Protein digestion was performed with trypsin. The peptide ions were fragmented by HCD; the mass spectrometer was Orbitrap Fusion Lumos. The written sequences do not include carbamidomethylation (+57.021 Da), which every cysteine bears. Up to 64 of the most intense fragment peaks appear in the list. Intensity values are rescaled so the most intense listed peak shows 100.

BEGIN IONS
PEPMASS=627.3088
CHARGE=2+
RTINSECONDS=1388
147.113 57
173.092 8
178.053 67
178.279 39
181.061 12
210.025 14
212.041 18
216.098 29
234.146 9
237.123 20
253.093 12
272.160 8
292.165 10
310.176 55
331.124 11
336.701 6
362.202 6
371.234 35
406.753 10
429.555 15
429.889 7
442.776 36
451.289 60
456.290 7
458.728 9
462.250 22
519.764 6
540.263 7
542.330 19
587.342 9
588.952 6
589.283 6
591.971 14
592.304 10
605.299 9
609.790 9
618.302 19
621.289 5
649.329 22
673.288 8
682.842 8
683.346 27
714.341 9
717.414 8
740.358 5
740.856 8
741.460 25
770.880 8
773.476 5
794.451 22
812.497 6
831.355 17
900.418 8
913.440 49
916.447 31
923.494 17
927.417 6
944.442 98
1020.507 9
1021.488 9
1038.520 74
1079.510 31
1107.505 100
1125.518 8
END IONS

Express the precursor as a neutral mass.
Neutral mass: 1252.603 Da; formula: (m/z − 1.00728) × 2.

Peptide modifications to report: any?
Nope.

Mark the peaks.
mz,ion
1107.505,b10
944.442,b9
1038.520,y9
147.113,y1
310.176,y2
1079.510,a10
916.447,a9
216.098,b2
462.250,y8++
794.451,y7
618.302,precursor-H2O++
831.355,b8
923.494,y8
331.124,b3
292.165,y2-H2O
1021.488,y9-NH3
1020.507,y9-H2O
272.160,internal GTL
673.288,b6
519.764,y9++
927.417,b9-NH3

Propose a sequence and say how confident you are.
SQDEGRGTLYK 99%